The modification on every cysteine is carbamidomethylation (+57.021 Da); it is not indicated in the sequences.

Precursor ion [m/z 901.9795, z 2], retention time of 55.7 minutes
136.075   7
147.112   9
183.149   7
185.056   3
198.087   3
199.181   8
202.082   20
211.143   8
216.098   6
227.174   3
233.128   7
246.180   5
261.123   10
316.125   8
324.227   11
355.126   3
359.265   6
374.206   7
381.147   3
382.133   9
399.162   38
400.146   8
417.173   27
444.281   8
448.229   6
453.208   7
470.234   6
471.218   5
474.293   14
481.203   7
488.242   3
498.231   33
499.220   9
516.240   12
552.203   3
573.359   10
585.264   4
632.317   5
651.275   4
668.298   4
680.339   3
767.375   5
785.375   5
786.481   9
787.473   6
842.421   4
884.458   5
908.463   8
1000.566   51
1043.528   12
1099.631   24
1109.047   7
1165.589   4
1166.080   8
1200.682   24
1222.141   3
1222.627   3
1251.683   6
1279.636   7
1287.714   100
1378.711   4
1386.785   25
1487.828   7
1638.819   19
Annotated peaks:
1287.714,y12
1000.566,y9
399.162,b4-H2O
498.231,b5-H2O
417.173,b4
1386.785,y13
1200.682,y11
1099.631,y10
202.082,b2
1638.819,b16-H2O
474.293,y4
516.240,b5
573.359,y5
147.112,y1
400.146,b4-NH3
316.125,b3
1487.828,y14
216.098,int(NT)
359.265,y3
785.375,b8-H2O
246.180,y2
585.264,b6-H2O
488.242,a5
185.056,b2-NH3
198.087,int(NT-H2O)
Candidates, best first:
- SNNTVSTVVDNVVDLVK (almost certain, 99%)
Calculated mass: 1801.9422 Da; Precursor error: +1.3 ppm; Bonds covered: 12 of 16; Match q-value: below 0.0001

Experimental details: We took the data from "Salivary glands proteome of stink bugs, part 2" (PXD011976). Sample: Nezara viridula. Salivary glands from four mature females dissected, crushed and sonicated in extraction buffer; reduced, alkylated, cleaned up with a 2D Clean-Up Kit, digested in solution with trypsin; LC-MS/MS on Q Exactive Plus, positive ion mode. Peptides were produced with trypsin as the protease. The instrument used was Q Exactive Plus.